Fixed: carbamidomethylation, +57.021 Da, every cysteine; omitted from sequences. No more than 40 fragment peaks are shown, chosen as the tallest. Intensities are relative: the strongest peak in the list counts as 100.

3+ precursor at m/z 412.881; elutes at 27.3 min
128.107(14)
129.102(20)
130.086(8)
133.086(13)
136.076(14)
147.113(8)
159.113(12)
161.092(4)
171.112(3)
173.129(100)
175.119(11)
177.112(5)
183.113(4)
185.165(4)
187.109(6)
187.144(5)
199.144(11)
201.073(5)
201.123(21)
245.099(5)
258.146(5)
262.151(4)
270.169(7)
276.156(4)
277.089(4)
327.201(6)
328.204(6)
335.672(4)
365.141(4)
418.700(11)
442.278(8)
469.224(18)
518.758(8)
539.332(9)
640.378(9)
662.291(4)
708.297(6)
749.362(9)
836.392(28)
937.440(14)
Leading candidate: SIVTSGMREEK
How sure: 99%
Matched intensity: 59%; Bonds covered: 6 of 10; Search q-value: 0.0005; Termini: one end was not made by the enzyme; Order taken from the database: S1-I2, G6-E9
Matched peaks:
128.107(14) ?
129.102(20) y1-H2O
130.086(8) y1-NH3
133.086(13) ?
136.076(14) ?
147.113(8) y1
159.113(12) ?
161.092(4) ?
171.112(3) ?
173.129(100) a2
175.119(11) ?
177.112(5) ?
183.113(4) b2-H2O
185.165(4) ?
187.109(6) ?
187.144(5) ?
199.144(11) ?
201.073(5) ?
201.123(21) b2
245.099(5) ?
258.146(5) y2-H2O
262.151(4) ?
270.169(7) ?
276.156(4) y2
277.089(4) ?
327.201(6) ?
328.204(6) ?
335.672(4) ?
365.141(4) ?
418.700(11) y7++
442.278(8) ?
469.224(18) y8++
518.758(8) y9++
539.332(9) ?
640.378(9) ?
662.291(4) ?
708.297(6) ?
749.362(9) y6
836.392(28) y7
937.440(14) y8

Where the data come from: Organism: Homo sapiens. Recorded for this sample: material: lens fiber cells; extract: urea-insoluble fraction; lens region: cortex. The peptides come from proteins digested with trypsin. Acquisition details: instrument Q Exactive, fragmentation HCD.